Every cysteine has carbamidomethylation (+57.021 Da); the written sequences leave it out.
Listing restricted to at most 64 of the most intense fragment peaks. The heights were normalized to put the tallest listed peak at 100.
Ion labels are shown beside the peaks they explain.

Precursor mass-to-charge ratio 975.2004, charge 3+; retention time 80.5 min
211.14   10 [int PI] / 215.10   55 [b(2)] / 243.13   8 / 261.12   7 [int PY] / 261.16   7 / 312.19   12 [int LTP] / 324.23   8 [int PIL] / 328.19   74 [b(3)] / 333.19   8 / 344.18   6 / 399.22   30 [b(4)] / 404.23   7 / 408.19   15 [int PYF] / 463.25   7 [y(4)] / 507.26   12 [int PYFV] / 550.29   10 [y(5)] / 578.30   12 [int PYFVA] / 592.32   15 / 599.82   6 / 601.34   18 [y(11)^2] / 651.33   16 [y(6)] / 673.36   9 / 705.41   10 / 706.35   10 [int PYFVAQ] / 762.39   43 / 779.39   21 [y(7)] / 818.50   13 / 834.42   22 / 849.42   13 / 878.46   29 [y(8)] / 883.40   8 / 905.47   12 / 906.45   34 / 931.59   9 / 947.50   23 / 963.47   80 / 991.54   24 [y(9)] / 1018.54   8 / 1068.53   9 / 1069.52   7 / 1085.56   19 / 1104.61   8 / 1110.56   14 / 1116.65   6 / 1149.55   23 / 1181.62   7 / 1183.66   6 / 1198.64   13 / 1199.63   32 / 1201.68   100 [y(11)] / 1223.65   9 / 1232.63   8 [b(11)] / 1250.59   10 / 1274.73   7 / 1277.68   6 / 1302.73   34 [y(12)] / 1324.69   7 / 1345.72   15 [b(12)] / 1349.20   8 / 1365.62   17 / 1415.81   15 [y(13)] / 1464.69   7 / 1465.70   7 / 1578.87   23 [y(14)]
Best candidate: DVLAPYFVAQQIYLTPILVQTSTSQK - very high
Modified residues: none
Monoisotopic mass: 2922.5743 Da
Mass error: +1.7 ppm
Share of listed intensity explained: 50%
Bond coverage: 14 of 25
Source protein: DUF4276 family protein (GPY51_21105, A0A6L9JWW6)
Measured neutral mass: 2922.579 Da
Order not fixed by the main ion series: D1-V2, P5-Q11, P16-I17, T23-K26
Further peaks fit a co-eluting peptide: LETLNTEQGVLFLVDTWGGSPFNAASR (3+, m/z 974.83): 243.13: b(2); 333.19: y(3); 344.18: b(3); 404.23: y(4); 762.39: y(7); 849.42: y(8); 906.45: y(9); 963.47: y(10); 1085.56: b(10); 1149.55: y(11); 1198.64: b(11); 1250.59: y(12); 1365.62: y(13); 1464.69: y(14)

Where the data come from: Sample: Photorhabdus laumondii. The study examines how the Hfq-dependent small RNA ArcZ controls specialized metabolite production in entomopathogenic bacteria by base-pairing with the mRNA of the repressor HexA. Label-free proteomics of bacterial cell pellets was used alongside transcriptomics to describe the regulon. Digest: trypsin. Data were collected on Q Exactive.